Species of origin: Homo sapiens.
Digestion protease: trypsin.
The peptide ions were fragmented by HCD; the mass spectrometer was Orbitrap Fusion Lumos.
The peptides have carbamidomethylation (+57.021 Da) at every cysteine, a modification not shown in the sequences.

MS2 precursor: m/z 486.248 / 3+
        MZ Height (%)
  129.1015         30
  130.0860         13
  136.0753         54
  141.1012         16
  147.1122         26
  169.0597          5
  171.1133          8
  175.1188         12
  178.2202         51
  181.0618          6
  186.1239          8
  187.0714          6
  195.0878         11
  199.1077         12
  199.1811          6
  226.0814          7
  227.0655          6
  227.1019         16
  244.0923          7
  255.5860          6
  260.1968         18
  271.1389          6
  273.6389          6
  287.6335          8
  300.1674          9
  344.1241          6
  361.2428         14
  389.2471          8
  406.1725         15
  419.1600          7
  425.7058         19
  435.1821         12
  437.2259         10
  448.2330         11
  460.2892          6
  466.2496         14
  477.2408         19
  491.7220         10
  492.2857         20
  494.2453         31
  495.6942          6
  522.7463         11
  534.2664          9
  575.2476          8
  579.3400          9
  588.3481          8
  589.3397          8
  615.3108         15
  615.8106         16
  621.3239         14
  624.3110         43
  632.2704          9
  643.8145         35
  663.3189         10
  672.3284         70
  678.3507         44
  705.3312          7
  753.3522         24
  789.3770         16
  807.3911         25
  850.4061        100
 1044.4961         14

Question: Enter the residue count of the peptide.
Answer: Number of residues: 12.

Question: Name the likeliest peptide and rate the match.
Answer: IGK(gg)GHPEFSTNR
Confidence: confident, 99%

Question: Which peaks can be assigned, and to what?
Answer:
y1+	175.1188
y4+	477.2408
y5+	624.3110
y6+	753.3522
y7+	850.4061
y7++	425.7058
y9++	522.7463
y10++	643.8145
y11++	672.3284
b2+	171.1133
b9++	534.2664
y11-H2O++	663.3189
int. K(gg)GH	437.2259
int. GK(gg)GH	494.2453

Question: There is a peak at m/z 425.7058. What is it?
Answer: m/z 425.7058: y7++, the last 7 residues (PEFSTNR), charge 2+.